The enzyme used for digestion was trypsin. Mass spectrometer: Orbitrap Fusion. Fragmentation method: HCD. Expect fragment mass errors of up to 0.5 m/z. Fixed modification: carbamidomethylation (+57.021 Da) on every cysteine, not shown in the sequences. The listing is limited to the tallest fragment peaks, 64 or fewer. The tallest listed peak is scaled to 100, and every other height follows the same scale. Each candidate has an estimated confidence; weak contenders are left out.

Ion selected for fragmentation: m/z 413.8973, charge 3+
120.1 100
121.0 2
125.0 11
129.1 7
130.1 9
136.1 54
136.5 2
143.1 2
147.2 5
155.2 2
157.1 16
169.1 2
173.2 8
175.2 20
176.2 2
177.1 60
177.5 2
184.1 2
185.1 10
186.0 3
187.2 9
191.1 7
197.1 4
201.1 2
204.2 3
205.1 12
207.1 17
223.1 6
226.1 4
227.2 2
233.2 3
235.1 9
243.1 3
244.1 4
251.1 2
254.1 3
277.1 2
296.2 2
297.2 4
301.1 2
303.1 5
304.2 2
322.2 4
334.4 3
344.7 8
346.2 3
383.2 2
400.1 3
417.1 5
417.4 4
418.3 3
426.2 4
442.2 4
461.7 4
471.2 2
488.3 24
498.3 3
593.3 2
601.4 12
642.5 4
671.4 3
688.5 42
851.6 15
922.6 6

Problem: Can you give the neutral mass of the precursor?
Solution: Multiplying (m/z − 1.00728) by 3 gives a neutral mass of 1238.670 Da.

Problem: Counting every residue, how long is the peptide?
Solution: Length: 11 residues.

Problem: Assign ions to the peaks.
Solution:
y1 +R 175.2
y2 +K 303.1
y4 +AN 488.3
y5 +L 601.4
y6 +S 688.5
y6++ 344.7
y7 +Y 851.6
y7++ 426.2
y8 +A 922.6
b2 +GF 205.1
y1-H2O 157.1
b2-H2O 187.2
a2 177.1
imm(F) 120.1
imm(Y) 136.1

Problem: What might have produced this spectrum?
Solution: GFLAYSLANKR [99%]

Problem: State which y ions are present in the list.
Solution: y1, y2, y4, y5, y6, y7 and y8.